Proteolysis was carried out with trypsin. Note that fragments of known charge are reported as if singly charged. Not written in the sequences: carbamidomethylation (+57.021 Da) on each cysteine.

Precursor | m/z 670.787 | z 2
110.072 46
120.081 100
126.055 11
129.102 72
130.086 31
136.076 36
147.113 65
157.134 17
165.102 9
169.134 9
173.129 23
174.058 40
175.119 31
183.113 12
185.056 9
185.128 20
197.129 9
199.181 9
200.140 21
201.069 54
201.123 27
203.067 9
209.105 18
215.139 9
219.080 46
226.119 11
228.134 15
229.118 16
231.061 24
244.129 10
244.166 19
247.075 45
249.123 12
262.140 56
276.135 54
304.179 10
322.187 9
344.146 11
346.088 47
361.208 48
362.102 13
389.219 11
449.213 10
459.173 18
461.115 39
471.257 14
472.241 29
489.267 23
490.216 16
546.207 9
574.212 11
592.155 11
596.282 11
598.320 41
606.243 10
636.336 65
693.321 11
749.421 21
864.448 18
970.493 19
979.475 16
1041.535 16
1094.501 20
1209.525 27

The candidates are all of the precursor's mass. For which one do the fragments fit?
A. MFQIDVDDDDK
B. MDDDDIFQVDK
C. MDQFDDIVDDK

The answer is B. The matched b and y ions number 3 for A, 13 for B and 5 for C.

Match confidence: 0.99
Interpreted peaks:
mz,ion
120.081,imm(F)
129.102,y1-18
130.086,y1-17
147.113,y1
200.140,QV-28 internal
201.123,DI-28 internal
203.067,DD-28 internal
219.080,a2
228.134,QV internal
229.118,DI internal
231.061,DD internal
244.129,y2-18
247.075,b2
262.140,y2
276.135,FQ internal
344.146,DDI internal
346.088,DDD internal
361.208,y3
362.102,b3
389.219,IFQ internal
459.173,DDDI internal
461.115,DDDD internal
471.257,y4-18
472.241,y4-17
489.267,y4
592.155,b5
636.336,y5
749.421,y6
864.448,y7
979.475,y8
1094.501,y9
1209.525,y10